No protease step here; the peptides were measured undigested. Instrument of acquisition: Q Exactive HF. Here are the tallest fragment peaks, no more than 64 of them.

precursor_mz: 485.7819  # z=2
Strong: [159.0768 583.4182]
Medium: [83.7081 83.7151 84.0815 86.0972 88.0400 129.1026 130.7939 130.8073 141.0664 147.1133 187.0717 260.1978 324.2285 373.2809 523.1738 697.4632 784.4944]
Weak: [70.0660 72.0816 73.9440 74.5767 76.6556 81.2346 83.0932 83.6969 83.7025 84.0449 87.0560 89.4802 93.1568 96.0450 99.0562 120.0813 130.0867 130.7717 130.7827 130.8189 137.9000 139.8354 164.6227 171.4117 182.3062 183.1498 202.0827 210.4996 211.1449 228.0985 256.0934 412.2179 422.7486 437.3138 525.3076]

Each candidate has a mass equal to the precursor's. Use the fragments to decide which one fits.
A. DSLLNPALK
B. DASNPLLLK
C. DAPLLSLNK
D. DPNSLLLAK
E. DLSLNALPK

Choose B, DASNPLLLK. Counting the matched b and y ions gives 2 for A, 7 for B, 3 for C, 1 for D and 1 for E.

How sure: 99%
Peak assignments:
y(1): 147.1133
y(2): 260.1978
y(3): 373.2809
y(5): 583.4182
y(6): 697.4632
y(7): 784.4944
b(2): 187.0717
y(1)-H2O: 129.1026
y(1)-NH3: 130.0867
b(3)-H2O: 256.0934
a(1): 88.0400
a(2): 159.0768
int(PL-CO): 183.1498
int(SN): 202.0827
int(PL): 211.1449
int(PLL): 324.2285
int(SNPL): 412.2179
int(PLLL): 437.3138
immonium P: 70.0660
immonium K-NH3: 84.0815
immonium L/I: 86.0972
immonium N: 87.0560